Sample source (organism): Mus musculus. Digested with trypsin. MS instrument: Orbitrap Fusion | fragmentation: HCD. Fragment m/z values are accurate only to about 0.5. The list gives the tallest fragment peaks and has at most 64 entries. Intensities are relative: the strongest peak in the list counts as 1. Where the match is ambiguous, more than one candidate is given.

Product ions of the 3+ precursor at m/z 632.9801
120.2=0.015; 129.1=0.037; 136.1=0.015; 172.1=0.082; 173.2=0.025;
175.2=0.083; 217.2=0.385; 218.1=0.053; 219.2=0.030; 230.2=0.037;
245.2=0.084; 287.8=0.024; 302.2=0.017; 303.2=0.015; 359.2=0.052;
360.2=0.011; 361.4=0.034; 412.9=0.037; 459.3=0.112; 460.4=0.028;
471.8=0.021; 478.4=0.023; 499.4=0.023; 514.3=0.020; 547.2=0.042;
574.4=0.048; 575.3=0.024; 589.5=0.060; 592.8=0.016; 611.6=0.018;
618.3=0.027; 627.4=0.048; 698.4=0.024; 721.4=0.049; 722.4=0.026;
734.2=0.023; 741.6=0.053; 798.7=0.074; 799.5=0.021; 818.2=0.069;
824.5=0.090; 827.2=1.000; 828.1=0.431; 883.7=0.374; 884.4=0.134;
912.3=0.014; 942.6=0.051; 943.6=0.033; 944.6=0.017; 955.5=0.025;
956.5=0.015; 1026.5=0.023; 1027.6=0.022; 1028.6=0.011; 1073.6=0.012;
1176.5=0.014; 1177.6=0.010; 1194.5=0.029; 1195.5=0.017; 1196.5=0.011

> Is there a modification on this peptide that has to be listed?
No, none.

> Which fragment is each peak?
y(1) at 175.2 | a(2) at 217.2 | y(4)^2 at 230.2 | b(2) at 245.2 | y(5)^2 at 287.8 | b(3) at 302.2 | y(6)^2 at 361.4 | y(7)^2 at 412.9 | y(4) at 459.3 | y(4) 13C at 460.4 | b(9)^2 at 471.8 | y(8)^2 at 478.4 | y(5) at 574.4 | y(5) 13C at 575.3 | y(6) at 721.4 | y(6) 13C at 722.4 | y(13)^2 at 741.6 | y(14)^2 at 798.7 | y(7) at 824.5 | y(15)^2 at 827.2 | y(16)^2 at 883.7 | b(9) at 942.6 | b(9) 13C at 943.6 | y(8) at 955.5 | y(8) 13C at 956.5 | y(9) at 1026.5 | b(10) at 1073.6

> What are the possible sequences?
MLGNGRLEAMCFDGVKR (0.99)

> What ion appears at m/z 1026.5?
What appears at m/z 1026.5 is y(9), namely the last 9 residues (AMCFDGVKR), charge 1+.

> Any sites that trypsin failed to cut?
The count is 2, after R6 and K16.